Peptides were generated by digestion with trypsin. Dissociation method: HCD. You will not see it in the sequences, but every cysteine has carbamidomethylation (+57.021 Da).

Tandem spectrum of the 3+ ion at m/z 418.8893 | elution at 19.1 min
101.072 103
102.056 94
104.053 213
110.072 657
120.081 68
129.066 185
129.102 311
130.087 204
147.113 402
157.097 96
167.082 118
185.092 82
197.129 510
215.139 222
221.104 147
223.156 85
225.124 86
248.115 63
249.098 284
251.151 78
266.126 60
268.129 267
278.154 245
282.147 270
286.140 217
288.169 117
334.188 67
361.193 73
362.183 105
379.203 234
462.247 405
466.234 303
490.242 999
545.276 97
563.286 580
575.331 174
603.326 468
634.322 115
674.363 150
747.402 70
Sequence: EIQHLAPSTMK, 99%
Molecular formula: C54H91N15O17S | Calculated monoisotopic mass: 1253.6438 Da | Precursor error: +1.8 ppm | Explained intensity: 76% | Backbone bonds with an ion: 7 of 10 | Neutral mass: 1253.646 Da
Assignments: 101.072 is Imm-Q, 102.056 is a1, 104.053 is Imm-M, 110.072 is Imm-H, 129.102 is y1-H2O, 130.087 is y1-NH3, 147.113 is y1, 157.097 is int(PS-CO), 167.082 is int(PS-H2O), 185.092 is int(PS), 215.139 is a2, 223.156 is int(HL-CO), 225.124 is b2-H2O, 251.151 is int(HL), 266.126 is int(QH), 268.129 is int(PST-H2O), 278.154 is y2, 282.147 is y5++, 286.140 is int(PST), 361.193 is y3-H2O, 379.203 is y3, 466.234 is y4, 490.242 is b4-H2O, 545.276 is y5-H2O, 563.286 is y5, 603.326 is b5-H2O, 634.322 is y6, 674.363 is b6-H2O, 747.402 is y7